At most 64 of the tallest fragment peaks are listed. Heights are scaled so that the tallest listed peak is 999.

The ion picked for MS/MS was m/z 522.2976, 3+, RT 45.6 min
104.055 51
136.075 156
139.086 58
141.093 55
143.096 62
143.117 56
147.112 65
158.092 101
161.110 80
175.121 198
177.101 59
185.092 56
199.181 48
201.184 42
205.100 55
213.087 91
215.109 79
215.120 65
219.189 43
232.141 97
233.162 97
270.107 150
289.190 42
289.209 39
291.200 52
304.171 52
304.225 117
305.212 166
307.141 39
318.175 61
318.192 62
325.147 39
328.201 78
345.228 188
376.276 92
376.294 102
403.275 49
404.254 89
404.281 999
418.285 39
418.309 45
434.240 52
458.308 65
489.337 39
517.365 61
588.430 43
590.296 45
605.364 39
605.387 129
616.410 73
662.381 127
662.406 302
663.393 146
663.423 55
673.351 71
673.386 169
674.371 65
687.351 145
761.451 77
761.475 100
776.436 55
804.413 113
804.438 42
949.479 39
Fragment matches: 104.055: imm M; 158.092: y1-NH3; 175.121: y1; 185.092: internal-PD-CO; 205.100: internal-GF; 213.087: internal-PD; 232.141: y2; 304.171: internal-VGF; 305.212: whole tag; 328.201: y3-NH3; 345.228: y3; 376.294: a1; 404.281: b1; 458.308: y4; 605.387: y5; 662.406: y6; 673.386: b4; 761.475: y7; 776.436: a5; 804.413: b5
Proposed sequence: [+304.2054]-VPDGMVGFIIGR
Certainty: confident
Next best: none
PTMs: an iTRAQ 8-plex tag on the N-terminus | Formula: C64[13C]7H117N18[15N]O18S | Monoisotopic mass: 1563.8750 Da | Precursor error: -2.6 ppm | Protein match: K Homology domain-containing protein (FUBP1, A0ABI7XHV3) | Position in protein: 107-118

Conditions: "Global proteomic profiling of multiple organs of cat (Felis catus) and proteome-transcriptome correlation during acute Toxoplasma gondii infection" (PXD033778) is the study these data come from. The sample was taken from Felis catus. Sample details: time: 7 days post-infection. The protein sample was treated with trypsin for digestion. The instrument in this experiment was TripleTOF 5600.